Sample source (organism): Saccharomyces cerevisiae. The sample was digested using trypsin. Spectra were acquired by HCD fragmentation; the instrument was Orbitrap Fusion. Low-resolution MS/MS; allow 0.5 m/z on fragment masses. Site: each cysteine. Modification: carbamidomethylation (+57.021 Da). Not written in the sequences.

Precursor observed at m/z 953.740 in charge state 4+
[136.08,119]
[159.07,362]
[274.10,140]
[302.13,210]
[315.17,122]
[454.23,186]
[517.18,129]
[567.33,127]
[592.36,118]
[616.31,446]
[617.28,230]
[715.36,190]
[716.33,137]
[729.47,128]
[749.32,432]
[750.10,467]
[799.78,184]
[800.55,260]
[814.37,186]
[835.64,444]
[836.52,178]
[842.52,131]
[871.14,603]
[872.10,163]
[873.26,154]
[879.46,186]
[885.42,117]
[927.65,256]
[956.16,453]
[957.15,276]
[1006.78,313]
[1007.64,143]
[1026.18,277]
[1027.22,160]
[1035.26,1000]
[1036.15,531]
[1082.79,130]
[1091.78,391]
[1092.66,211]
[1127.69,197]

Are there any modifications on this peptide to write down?
Yes. What should be reported: a heavy SILAC label on R34 and a heavy SILAC label on K35.

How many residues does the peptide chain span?
Number of residues: 35.

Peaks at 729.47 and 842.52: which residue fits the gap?
Delta = 113.05; match: leucine or isoleucine (L/I) (residue mass 113.08).

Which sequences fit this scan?
DWTNVVVAYEPVWAIGTGLAATPEDAQDIHASIR[Label:13C(6)15N(4)]K[Label:13C(6)15N(2)] (confident)

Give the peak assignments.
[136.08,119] immonium Y
[159.07,362] immonium W
[274.10,140] a(2)
[302.13,210] b(2)
[315.17,122] ?
[454.23,186] ?
[517.18,129] b(4)
[567.33,127] ?
[592.36,118] y(5)
[616.31,446] b(5)
[617.28,230] b(5) isotope
[715.36,190] b(6)
[716.33,137] ?
[729.47,128] y(6)
[749.32,432] y(13)++
[750.10,467] ?
[799.78,184] ?
[800.55,260] ?
[814.37,186] b(7)
[835.64,444] y(15)++
[836.52,178] ?
[842.52,131] y(7)
[871.14,603] y(16)++
[872.10,163] ?
[873.26,154] ?
[879.46,186] y(25)+++
[885.42,117] b(8)
[927.65,256] y(17)++
[956.16,453] y(18)++
[957.15,276] ?
[1006.78,313] y(19)++
[1007.64,143] ?
[1026.18,277] y(20)-H2O++
[1027.22,160] ?
[1035.26,1000] y(20)++
[1036.15,531] ?
[1082.79,130] y(21)-H2O++
[1091.78,391] y(21)++
[1092.66,211] ?
[1127.69,197] ?

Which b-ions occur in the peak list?
b2, b4, b5, b6, b7 and b8.

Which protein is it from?
Triosephosphate isomerase (TPI1, P00942), residues 156 to 190.

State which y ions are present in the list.
y5, y6, y7, y13, y15, y16, y17, y18, y19, y20, y21 and y25.

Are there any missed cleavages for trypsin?
Zero missed sites.